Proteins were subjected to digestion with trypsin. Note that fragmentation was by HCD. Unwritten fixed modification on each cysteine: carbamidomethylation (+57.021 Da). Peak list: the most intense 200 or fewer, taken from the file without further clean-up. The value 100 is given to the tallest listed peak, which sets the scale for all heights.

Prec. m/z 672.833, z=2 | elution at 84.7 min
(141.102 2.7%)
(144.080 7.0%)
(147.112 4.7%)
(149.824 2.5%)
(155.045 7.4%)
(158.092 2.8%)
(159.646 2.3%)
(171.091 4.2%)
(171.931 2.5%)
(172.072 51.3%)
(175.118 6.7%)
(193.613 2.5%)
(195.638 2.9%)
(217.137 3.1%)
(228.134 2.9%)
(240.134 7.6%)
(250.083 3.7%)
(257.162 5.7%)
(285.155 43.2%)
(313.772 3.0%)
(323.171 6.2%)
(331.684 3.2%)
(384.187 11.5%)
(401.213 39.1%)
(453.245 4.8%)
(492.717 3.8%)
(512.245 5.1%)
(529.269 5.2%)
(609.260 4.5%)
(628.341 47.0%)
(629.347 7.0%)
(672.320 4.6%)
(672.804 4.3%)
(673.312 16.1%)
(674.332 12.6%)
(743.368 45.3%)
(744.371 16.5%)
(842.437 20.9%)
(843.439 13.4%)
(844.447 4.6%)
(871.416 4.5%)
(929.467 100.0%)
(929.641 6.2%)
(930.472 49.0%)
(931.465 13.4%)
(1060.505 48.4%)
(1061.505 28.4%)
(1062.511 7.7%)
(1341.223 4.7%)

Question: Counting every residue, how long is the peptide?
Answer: Peptide length = 12 residues.

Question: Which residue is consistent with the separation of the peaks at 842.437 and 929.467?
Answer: Measured gap 87.030 versus residue mass 87.032: a match to serine (S).

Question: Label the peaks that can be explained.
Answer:
175.118 → y(1)
401.213 → y(3)
529.269 → y(4)
628.341 → y(5)
743.368 → y(6)
842.437 → y(7)
929.467 → y(8)
1060.505 → y(9)
172.072 → b(2)
285.155 → b(3)
158.092 → y(1)-NH3
384.187 → y(3)-NH3
512.245 → y(4)-NH3
155.045 → b(2)-NH3
257.162 → a(3)
228.134 → int(NL)
629.347 → y(5) 13C
744.371 → y(6) 13C
843.439 → y(7) 13C
844.447 → y(7) 13C2
930.472 → y(8) 13C
1061.505 → y(9) 13C
1062.511 → y(9) 13C2

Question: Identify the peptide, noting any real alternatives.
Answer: GNLMSVDVQPER
P(correct): 0.99

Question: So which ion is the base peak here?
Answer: The peak at m/z 929.467 is y(8): the last 8 residues (SVDVQPER), charge 1+.